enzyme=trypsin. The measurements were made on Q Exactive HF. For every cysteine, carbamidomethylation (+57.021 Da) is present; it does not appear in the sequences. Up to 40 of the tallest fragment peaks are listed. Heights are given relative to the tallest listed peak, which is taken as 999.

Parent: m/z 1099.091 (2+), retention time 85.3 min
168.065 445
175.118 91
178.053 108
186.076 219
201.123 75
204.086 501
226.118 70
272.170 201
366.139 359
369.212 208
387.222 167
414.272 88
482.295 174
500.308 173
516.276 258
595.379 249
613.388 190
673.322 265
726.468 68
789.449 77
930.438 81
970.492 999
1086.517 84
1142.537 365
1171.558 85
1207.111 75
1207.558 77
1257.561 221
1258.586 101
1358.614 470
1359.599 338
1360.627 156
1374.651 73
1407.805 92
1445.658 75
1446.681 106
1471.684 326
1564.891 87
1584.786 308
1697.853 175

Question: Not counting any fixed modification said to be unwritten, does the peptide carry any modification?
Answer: The answer is no.

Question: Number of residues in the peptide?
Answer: It has 21 residues.

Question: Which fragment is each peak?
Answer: 175.118: y1 +R | 272.170: y2 +P | 673.322: y6 | 970.492: y9 +PTV | 1142.537: y11 +GD | 1257.561: y12 +D | 1358.614: y13 +T | 1471.684: y14 +L | 1584.786: y15 +L | 1697.853: y16 +I | 387.222: b4 | 500.308: b5 +I | 613.388: b6 +I | 726.468: b7 +L | 369.212: b4-H2O | 482.295: b5-H2O | 595.379: b6-H2O | 201.123: int SL

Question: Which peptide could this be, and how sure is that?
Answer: {"SVSLIILLTDGDPTVGETNPR": "very strong, 99%"}

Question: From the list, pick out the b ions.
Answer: b4, b5, b6 and b7.

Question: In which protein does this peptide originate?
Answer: Inter-alpha-trypsin inhibitor heavy chain H4 (ITIH4, Q14624), residues 376 to 396.